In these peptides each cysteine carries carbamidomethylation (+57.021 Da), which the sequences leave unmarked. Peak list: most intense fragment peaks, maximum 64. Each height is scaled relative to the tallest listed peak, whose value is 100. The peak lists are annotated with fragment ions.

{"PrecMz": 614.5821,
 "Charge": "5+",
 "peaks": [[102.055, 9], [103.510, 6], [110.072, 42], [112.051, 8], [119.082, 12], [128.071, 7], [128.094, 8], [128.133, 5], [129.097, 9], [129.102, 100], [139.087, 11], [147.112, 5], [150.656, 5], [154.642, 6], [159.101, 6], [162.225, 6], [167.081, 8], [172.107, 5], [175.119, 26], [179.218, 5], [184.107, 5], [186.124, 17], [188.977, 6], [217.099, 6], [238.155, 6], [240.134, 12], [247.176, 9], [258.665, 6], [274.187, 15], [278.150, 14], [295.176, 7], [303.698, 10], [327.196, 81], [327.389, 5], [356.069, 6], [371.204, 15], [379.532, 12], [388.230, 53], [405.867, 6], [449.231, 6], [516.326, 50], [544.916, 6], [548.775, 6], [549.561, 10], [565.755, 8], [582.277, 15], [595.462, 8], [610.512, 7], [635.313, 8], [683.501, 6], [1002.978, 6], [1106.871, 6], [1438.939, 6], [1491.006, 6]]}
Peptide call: no confident match
Neutral mass: 3067.874 Da

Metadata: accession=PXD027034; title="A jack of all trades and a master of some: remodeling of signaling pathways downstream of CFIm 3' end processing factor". Source species: Homo sapiens. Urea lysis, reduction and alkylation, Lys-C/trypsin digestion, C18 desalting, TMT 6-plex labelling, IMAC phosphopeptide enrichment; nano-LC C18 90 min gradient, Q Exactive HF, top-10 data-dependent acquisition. Conditions of this sample: material: cultured cells (cell line). Acquisition instrument: Q Exactive HF.